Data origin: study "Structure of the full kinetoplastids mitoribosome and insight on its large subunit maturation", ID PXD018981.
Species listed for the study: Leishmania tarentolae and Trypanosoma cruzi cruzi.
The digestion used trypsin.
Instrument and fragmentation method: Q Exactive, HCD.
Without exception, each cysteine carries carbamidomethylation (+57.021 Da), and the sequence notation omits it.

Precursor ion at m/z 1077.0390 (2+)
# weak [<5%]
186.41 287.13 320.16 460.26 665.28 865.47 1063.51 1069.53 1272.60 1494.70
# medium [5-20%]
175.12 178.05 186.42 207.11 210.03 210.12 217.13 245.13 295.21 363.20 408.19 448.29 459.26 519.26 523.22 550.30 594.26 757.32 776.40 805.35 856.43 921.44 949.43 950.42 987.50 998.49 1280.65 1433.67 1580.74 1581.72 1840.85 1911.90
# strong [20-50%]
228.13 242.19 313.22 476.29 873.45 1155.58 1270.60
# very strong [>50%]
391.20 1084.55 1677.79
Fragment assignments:
y1+ +R	175.12
y4+ +FVE	550.30
y6+ +PE	776.40
y7+ +P	873.45
y8+ +N	987.50
y9+ +P	1084.55
y10+ +A	1155.58
y11+ +D	1270.60
y12+ +Y	1433.67
y13+ +F	1580.74
y14+ +P	1677.79
y15+ +Y	1840.85
y16+ +A	1911.90
b2+ +LK	242.19
b3+ +A	313.22
b4+ +Y	476.29
b8+	998.49
b9+ +A	1069.53
b11+ +PN	1280.65
y7-NH3+	856.43
b3-H2O+	295.21
b4-NH3+	459.26
b7-H2O+	865.47
a4+	448.29
int PF-CO	217.13
int PF	245.13
int KAY	363.20
int YPF	408.19
int KAYP	460.26
int PFYD	523.22
int PFYDA	594.26
Proposed peptide: LKAYPFYDAPNPPEFVER
Confidence: confident
PTMs: none
Elemental formula: C103H145N23O28
Calculated mass: 2152.0629 Da
Bond coverage: 13 of 17
Protein match: Uncharacterized protein (LtaPh_2624200, A0A640KK23)
Organism: Leishmania tarentolae
Precursor neutral mass: 2152.063 Da
Stretches of unproven order: L1-K2, P13-E14, F15-E17